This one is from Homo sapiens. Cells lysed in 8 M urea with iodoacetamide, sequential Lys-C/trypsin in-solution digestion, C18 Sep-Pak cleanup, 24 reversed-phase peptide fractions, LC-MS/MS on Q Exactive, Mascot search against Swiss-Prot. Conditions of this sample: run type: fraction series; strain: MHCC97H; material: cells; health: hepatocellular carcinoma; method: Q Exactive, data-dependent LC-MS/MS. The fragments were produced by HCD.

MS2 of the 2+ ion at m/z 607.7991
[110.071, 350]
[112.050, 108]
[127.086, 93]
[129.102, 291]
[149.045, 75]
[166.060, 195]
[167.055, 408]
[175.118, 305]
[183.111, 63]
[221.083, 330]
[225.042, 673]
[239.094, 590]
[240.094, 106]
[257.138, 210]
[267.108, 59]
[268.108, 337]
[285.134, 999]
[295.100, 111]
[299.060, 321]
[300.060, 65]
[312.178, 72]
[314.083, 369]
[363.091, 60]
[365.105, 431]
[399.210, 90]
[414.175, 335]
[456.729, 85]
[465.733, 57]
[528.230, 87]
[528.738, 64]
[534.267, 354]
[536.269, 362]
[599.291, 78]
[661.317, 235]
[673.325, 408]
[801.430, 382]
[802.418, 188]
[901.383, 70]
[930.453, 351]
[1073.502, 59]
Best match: FHEKHHSHR (prob. 99%)
Modified residues: none
Calculated monoisotopic mass: 1213.5853 Da
Precursor mass error: -1.4 ppm
Intensity explained: 48%
Bonds covered: 8 of 8
Neutral mass: 1213.584 Da
Peak annotations: 110.071 immonium H | 175.118 y1 | 257.138 a2 | 267.108 int HE | 285.134 b2 | 312.178 y2 | 399.210 y3 | 414.175 b3 | 456.729 y7-H2O^2 | 465.733 y7^2 | 534.267 y8^2 | 536.269 y4 | 599.291 precursor-NH3^2 | 661.317 b5-H2O | 673.325 y5 | 801.430 y6 | 930.453 y7